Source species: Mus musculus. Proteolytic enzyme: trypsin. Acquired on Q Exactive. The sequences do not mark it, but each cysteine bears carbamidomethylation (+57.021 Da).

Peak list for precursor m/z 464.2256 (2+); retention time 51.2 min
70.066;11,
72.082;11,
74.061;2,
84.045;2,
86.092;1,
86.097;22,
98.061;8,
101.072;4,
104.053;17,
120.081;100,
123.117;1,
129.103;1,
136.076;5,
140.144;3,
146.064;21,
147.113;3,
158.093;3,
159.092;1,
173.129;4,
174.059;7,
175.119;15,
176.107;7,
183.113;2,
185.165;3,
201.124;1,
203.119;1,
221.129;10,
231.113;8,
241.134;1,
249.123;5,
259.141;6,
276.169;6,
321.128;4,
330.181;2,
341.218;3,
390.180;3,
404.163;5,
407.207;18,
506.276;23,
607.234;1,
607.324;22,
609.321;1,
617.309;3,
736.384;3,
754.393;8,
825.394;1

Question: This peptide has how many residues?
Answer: Number of residues: 7.

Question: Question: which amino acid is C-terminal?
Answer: It is arginine (R).

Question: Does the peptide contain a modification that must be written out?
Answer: Yes, modified as follows: acetylation on the N-terminus.

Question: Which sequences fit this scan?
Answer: [Acetyl]-MFTVMTR, probability 99%

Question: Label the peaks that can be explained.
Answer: 175.119 is y1 | 276.169 is y2 | 407.207 is y3 | 506.276 is y4 | 607.324 is y5 | 754.393 is y6 | 174.059 is b1 | 321.128 is b2 | 158.093 is y1-NH3 | 259.141 is y2-NH3 | 390.180 is y3-NH3 | 736.384 is y6-H2O | 404.163 is b3-H2O | 146.064 is a1 | 173.129 is internal TV-CO | 183.113 is internal TV-H2O | 201.124 is internal TV | 221.129 is internal FT-CO | 231.113 is internal FT-H2O | 249.123 is internal FT | 72.082 is imm V | 74.061 is imm T | 104.053 is imm M | 120.081 is imm F

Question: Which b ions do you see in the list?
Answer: b1 and b2.